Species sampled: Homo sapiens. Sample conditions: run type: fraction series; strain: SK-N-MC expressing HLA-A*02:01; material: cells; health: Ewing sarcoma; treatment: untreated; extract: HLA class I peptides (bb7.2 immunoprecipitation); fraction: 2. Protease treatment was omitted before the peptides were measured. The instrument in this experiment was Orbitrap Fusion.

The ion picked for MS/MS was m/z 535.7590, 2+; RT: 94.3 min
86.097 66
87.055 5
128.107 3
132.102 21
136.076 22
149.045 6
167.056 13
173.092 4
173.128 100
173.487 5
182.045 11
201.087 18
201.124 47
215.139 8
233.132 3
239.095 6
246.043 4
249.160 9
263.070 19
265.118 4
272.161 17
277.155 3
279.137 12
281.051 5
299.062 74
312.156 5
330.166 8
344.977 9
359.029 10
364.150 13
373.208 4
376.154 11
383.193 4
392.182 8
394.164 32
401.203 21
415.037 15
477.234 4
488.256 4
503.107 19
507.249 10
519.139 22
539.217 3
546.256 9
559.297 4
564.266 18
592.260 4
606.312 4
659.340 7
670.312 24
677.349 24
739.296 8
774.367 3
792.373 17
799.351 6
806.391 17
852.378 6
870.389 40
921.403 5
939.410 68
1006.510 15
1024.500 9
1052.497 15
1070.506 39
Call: SLAEYIDM(ox)I
How sure: 99%
Formula: C47H75N9O17S; Cleavages seen: 7 of 8; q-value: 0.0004; Measured neutral mass: 1069.503 Da; Stretches of unproven order: S1-L2
Identified fragments: 86.097 [imm L/I], 132.102 [y(1)+], 136.076 [imm Y], 173.092 [AE-CO internal], 173.128 [a(2)+], 201.087 [AE internal], 201.124 [b(2)+], 215.139 [y(2)-CH4SO+], 249.160 [YI-CO internal], 263.070 [DM(ox) internal], 272.161 [b(3)+], 277.155 [YI internal], 279.137 [y(2)+], 330.166 [y(3)-CH4SO+], 364.150 [AEY internal], 373.208 [a(4)+], 376.154 [y(3)-H2O+], 383.193 [b(4)-H2O+], 392.182 [YID internal], 394.164 [y(3)+], 401.203 [b(4)+], 477.234 [LAEY internal], 507.249 [y(4)+], 539.217 [YIDM(ox) internal], 546.256 [b(5)-H2O+], 564.266 [b(5)+], 606.312 [y(5)-CH4SO+], 659.340 [b(6)-H2O+], 670.312 [y(5)+], 677.349 [b(6)+], 774.367 [b(7)-H2O+], 792.373 [b(7)+], 799.351 [y(6)+], 806.391 [y(7)-CH4SO+], 852.378 [y(7)-H2O+], 870.389 [y(7)+], 921.403 [b(8)-H2O+], 939.410 [b(8)+], 1070.506 [precursor+]